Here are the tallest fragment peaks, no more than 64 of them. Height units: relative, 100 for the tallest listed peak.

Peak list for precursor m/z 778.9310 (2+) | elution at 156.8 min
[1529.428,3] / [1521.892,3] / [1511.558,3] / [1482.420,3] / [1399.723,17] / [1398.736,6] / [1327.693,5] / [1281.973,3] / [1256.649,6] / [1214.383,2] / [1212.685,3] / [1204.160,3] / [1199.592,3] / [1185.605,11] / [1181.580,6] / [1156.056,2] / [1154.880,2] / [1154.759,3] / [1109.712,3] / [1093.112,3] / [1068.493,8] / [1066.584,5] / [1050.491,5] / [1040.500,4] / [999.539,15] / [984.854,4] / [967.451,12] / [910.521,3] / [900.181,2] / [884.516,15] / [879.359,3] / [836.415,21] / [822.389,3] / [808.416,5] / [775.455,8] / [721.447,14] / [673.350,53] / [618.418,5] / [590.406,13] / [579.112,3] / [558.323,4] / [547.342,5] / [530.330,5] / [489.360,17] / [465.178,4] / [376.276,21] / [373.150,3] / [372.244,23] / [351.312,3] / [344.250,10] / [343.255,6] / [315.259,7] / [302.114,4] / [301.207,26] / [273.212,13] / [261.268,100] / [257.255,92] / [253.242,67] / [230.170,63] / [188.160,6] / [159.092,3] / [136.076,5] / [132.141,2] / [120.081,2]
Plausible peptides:
#1 [+229.1629]-AAWDYMTLK[+229.1629] | 0.99
PTMs: a TMT 6/10/11-plex tag on the N-terminus and a TMT 6/10/11-plex tag on K9
Elemental formula: C67[13C]8H115N13[15N]2O18S
Calculated monoisotopic mass: 1555.8474 Da
Matched intensity: 49%
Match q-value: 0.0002
Assignments: 230.170 (cleaved tag), 673.350 (b(4)), 301.207 (b(1)), 372.244 (b(2)), 376.276 (y(1)), 836.415 (b(5)), 489.360 (y(2)), 999.539 (y(6)), 884.516 (y(5)), 721.447 (y(4)), 590.406 (y(3)), 273.212 (a(1)), 967.451 (b(6)), 1185.605 (y(7)), 344.250 (a(2)), 1068.493 (b(7)), 1256.649 (y(8)), 1181.580 (b(8)), 530.330 (a(3)), 808.416 (a(5)), 1050.491 (b(7)-18), 136.076 (imm. Y), 1040.500 (a(7)), 558.323 (b(3)), 465.178 (int WDY), 373.150 (int AWD), 159.092 (imm. W)

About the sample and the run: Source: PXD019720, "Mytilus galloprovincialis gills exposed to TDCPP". Sample: Mytilus galloprovincialis. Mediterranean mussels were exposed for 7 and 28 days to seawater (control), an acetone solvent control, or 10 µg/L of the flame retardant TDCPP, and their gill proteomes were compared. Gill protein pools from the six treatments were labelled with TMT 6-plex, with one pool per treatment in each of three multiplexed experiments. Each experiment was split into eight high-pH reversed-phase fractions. Recorded for this sample: run type: fraction series; material: gills; mixed conditions: control, solvent control (acetone) and TDCPP 10 µg/L at 7 and 28 days; extract: high pH reversed-phase peptide fraction; fraction: fraction 7. Digest: trypsin. MS/MS acquired on LTQ Orbitrap Elite.